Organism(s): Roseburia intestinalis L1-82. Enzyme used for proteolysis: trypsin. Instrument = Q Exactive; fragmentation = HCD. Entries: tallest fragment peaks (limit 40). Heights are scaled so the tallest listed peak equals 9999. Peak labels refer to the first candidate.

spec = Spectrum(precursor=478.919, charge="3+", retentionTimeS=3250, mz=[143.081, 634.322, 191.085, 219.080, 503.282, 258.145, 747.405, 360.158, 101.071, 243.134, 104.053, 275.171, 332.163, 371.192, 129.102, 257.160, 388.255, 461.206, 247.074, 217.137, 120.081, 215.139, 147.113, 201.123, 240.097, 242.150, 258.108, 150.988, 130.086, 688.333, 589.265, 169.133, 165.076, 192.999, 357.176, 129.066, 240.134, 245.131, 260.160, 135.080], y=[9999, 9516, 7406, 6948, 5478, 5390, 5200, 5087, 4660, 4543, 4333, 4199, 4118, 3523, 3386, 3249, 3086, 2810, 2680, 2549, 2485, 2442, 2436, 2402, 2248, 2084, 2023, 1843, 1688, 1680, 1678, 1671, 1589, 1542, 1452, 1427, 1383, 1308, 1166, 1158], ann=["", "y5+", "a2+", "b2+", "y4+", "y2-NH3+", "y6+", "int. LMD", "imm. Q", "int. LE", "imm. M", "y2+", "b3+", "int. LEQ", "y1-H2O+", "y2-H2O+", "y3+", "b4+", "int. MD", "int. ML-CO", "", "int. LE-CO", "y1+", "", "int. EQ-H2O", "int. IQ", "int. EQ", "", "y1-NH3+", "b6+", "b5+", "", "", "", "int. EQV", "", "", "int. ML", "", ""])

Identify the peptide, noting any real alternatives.
1. SMLEQVLMDIQK (confidence 0.99)

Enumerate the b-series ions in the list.
b2, b3, b4, b5 and b6.